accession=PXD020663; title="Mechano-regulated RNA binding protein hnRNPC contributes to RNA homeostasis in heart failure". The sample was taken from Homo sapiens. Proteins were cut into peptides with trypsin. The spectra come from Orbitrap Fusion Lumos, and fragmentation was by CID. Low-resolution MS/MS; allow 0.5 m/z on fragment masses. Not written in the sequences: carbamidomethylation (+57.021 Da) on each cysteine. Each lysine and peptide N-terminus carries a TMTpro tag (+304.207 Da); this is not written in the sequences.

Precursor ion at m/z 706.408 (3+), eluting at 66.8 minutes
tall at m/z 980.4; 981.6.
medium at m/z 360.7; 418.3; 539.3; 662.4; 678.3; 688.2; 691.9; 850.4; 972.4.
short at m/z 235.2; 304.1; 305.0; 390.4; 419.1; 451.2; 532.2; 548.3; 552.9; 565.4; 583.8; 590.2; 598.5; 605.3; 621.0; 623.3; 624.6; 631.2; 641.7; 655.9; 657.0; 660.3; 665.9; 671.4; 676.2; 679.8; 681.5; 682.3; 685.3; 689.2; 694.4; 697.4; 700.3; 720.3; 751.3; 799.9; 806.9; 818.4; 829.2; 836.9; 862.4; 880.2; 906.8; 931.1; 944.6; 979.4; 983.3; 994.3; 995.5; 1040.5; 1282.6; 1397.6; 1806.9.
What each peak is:
304.1,y2++
720.3,y3
360.7,y3++
539.3,y6++
850.4,y11++
418.3,b1
682.3,b3
1040.5,b6
1282.6,b8
641.7,b8++
1397.6,b9
972.4,b11++
818.4,y4-NH3
Best match: LTYTQQ[+0.9840]LEDLKR
Estimated confidence: 0.55
Alternatives: LTYTQ[+0.9840]QLEDLKR (0.40)
The fragments leave the site open.
Species: Homo sapiens
Measured neutral mass: 2116.202 Da